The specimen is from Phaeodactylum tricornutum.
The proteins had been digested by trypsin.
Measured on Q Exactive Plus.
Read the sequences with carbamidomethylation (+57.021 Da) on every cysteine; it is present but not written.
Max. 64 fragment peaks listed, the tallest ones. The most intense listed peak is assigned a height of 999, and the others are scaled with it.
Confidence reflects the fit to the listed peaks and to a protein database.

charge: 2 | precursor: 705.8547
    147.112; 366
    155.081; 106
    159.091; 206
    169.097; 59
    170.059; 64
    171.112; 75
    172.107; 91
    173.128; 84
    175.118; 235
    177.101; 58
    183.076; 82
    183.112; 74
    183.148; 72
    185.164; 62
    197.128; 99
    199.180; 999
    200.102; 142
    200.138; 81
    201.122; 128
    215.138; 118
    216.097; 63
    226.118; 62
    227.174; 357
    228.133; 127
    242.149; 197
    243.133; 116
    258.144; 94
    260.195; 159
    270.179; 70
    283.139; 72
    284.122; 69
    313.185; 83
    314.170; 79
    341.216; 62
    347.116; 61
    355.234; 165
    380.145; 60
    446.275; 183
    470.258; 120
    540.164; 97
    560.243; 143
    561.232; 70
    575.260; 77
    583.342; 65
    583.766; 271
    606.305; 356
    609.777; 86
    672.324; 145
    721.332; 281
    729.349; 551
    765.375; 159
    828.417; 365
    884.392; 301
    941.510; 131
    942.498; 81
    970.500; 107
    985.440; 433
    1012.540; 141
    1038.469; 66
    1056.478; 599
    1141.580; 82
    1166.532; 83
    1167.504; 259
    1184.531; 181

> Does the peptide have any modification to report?
Negative.

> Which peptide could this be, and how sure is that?
LLQATYDCWIK (0.90)

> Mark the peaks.
y_1 +K = 147.112; y_2 +I = 260.195; y_3 +W = 446.275; y_4 +C = 606.305; y_5 +D = 721.332; y_6 +Y = 884.392; y_7 +T = 985.440; y_8 +A = 1056.478; y_9 +Q = 1184.531; b_2 +LL = 227.174; b_3 +Q = 355.234; y_8-H2O = 1038.469; y_9-H2O = 1166.532; y_9-NH3 = 1167.504; y_9-H2O(2+) = 583.766; a_2 = 199.180; int QA-CO = 172.107; int QA = 200.102; int LQ = 242.149; int LQA = 313.185; int CW = 347.116; int TYD = 380.145; W immonium = 159.091

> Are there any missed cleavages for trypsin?
No.

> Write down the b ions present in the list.
b2 and b3.

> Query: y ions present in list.
y1, y2, y3, y4, y5, y6, y7, y8 and y9.

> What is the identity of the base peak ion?
m/z 199.180 is labelled a_2, which refers to the first 2 residues (LL), charge 1+, minus CO.